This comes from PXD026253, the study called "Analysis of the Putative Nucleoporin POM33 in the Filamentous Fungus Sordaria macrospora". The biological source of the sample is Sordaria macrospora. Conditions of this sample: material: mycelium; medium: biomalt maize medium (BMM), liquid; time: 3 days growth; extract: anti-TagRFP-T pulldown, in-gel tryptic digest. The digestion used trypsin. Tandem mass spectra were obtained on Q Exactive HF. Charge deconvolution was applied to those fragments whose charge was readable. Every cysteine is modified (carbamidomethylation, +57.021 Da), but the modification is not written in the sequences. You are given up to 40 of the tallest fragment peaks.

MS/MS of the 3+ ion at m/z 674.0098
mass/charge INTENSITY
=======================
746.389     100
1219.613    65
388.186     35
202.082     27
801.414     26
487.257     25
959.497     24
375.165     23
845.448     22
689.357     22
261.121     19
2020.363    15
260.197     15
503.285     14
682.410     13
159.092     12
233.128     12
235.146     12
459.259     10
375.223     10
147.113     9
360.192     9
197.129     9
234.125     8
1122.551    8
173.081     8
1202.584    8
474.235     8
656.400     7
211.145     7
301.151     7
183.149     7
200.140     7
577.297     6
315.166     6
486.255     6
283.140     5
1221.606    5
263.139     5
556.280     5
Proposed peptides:
1) [Gln->pyro-Glu]-QIYVSNLPYNVGWQDLK 99%
PTMs: cyclisation to pyroglutamate on the N-terminus
Molecular formula: C95H138N22O27
Matched intensity: 89%
Bond coverage: 12 of 16
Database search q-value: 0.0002
Protein: RRM domain-containing protein (SMACR_08294, A0A8S8ZQ09)
Stretches of unproven order: Q1-Y3, S5-L7
Ions assigned: 147.113 -> y1, 159.092 -> imm W, 183.149 -> int LP-CO, 197.129 -> a2, 202.082 -> int SN, 211.145 -> int LP, 233.128 -> int PY-CO, 235.146 -> int YV-CO, 260.197 -> y2, 261.121 -> int PY, 263.139 -> int YV, 283.140 -> int VSN-H2O, 301.151 -> int VSN, 315.166 -> int SNL, 360.192 -> a3, 375.165 -> int PYN, 375.223 -> y3, 388.186 -> b3, 459.259 -> a4, 474.235 -> int PYNV, 486.255 -> y4-NH3, 487.257 -> b4, 503.285 -> y4, 556.280 -> b5-H2O, 689.357 -> y5, 746.389 -> y6, 801.414 -> b7, 845.448 -> y7, 959.497 -> y8, 1122.551 -> y9, 1202.584 -> y10-NH3, 1219.613 -> y10